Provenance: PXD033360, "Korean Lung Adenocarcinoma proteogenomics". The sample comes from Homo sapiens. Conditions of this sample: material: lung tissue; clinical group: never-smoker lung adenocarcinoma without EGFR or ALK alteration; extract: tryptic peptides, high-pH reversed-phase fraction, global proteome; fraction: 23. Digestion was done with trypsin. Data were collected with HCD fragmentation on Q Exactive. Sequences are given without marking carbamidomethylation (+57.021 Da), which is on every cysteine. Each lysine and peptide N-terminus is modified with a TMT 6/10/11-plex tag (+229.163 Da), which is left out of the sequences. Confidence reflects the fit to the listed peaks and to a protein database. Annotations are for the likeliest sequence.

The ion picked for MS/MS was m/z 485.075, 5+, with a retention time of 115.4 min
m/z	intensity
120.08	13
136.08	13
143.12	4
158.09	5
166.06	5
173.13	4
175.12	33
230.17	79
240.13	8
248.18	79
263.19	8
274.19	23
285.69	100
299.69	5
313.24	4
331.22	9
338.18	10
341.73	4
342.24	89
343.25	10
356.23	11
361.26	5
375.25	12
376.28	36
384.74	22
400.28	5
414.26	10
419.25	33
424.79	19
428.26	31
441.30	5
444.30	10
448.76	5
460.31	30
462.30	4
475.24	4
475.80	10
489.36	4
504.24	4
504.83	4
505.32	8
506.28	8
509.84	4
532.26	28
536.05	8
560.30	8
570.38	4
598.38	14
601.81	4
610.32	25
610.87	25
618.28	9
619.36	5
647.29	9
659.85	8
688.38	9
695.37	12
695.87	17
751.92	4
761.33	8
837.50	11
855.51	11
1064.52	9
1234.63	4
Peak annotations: 175.12 = y1+, 338.18 = y2+, 475.24 = y3+, 532.26 = y4+, 647.29 = y5+, 761.33 = y6+, 610.32 = y8++, 659.85 = y9++, 695.37 = y10++, 751.92 = y11++, 331.22 = b1+, 444.30 = b2+, 158.09 = y1-NH3+, 601.81 = y8-NH3++, 598.38 = b4-CH4SO+, 855.51 = b7-CH4SO+, 136.08 = imm Y, 230.17 = whole tag, 695.87 = y10++ isotope
Assignment: TLM[+15.9949]ALGSLAVTKNDGHYR
Reliability: 90%
Runners-up: -
Modified residues: oxidation on M3 | Chemical formula: C100[13C]8H179N27[15N]2O31S | Calculated monoisotopic mass: 2420.3252 Da | Matched intensity: 30% | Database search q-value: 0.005 | Protein's organism: Homo sapiens | Residues the ladder does not order: M3-S7, T11-K12